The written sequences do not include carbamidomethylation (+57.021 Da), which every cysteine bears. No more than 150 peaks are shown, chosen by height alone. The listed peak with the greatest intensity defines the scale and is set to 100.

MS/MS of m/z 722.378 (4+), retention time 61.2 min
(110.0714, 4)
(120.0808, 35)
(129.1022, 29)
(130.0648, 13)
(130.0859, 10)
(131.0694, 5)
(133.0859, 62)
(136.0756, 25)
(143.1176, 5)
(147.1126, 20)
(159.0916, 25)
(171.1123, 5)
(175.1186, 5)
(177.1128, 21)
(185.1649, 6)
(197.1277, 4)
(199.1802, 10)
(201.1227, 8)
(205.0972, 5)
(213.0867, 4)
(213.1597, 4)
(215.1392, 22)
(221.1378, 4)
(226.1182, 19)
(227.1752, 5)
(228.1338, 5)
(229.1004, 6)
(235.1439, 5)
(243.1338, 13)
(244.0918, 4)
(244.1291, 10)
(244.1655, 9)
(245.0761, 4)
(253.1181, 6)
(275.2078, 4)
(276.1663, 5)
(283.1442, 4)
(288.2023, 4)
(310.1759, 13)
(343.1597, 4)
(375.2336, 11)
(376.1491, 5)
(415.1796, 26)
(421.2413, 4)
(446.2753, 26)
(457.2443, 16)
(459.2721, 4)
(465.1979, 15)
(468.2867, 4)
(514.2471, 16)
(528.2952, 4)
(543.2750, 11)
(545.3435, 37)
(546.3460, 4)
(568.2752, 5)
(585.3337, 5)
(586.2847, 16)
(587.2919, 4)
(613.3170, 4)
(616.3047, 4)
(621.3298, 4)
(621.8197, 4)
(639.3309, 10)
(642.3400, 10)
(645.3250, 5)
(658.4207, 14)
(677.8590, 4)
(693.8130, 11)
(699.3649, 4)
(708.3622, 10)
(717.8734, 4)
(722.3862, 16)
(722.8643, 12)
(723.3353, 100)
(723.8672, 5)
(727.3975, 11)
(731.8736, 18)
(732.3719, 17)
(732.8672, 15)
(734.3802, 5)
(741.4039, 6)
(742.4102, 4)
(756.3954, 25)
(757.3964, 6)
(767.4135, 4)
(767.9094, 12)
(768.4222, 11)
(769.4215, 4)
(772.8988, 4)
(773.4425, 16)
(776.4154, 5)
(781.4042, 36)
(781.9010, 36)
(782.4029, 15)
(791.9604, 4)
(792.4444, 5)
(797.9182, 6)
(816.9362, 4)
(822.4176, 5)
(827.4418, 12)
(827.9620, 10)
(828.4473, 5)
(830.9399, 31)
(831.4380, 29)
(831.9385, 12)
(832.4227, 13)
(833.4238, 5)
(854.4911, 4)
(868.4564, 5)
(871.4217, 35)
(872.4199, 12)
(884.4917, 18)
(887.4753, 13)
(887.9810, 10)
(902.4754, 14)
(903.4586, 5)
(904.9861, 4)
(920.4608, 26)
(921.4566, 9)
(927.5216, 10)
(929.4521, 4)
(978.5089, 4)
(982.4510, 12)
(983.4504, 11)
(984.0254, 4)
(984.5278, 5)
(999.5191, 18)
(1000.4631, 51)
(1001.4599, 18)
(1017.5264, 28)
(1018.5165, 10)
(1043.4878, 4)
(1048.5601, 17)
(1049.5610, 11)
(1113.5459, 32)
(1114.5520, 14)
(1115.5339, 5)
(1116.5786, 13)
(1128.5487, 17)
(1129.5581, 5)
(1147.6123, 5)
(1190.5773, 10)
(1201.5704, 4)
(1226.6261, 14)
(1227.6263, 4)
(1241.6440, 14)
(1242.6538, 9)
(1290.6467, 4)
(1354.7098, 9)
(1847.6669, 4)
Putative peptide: KGSVFNTWKPMWVVLLEDGIEFYK
Certainty: confident
Other possibilities: -
Chemical formula: C139H204N30O35S | Bond coverage: 15 of 23 | Protein match: Pleckstrin (PLEK, P08567) | Order not fixed by the main ion series: K1-T7, P10-W12
Peak annotations: y8 = 1000.4631 | b13++ = 781.4042 | b13++ isotope = 781.9010 | imm(F) = 120.0808 | y7 = 871.4217 | y9 = 1113.5459 | b14++ = 830.9399 | y1-H2O = 129.1022 | b14++ isotope = 831.4380 | PMW internal = 415.1796 | b8 = 920.4608 | imm(Y) = 136.0756 | imm(W) = 159.0916 | y6 = 756.3954 | y1 = 147.1126 | GSV-H2O internal = 226.1182 | b12++ = 731.8736 | b17-H2O++ = 999.5191 | y8 isotope = 1001.4599 | b9 = 1048.5601 | b12++ isotope = 732.3719 | y4 = 586.2847 | y3 = 457.2443 | PMWV internal = 514.2471 | b12++ 2nd isotope = 732.8672 | b13++ 2nd isotope = 782.4029 | y9 isotope = 1114.5520 | y10 = 1226.6261 | y2 = 310.1759 | b15++ = 887.4753 | y7 isotope = 872.4199 | b14++ 2nd isotope = 831.9385 | y8-H2O = 982.4510 | b9 isotope = 1049.5610 | y8-H2O isotope = 983.4504 | WKPM internal = 543.2750 | GSV internal = 244.1291 | b15++ isotope = 887.9810 | y1-NH3 = 130.0859 | b8 isotope = 921.4566 | y6 isotope = 757.3964 | y4-H2O = 568.2752 | y16++ isotope = 984.5278 | b14-NH3++ = 822.4176 | b7 = 734.3802 | b13-NH3++ = 772.8988 | y16++ = 984.0254 | y4 isotope = 587.2919 | PMWVV internal = 613.3170 | y10 isotope = 1227.6263 | y5 = 699.3649 | b6-NH3 = 616.3047 | prec-H2O++++ = 717.8734

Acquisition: Sample source (organism): Homo sapiens. The digestion used trypsin. Tandem mass spectra were obtained by HCD.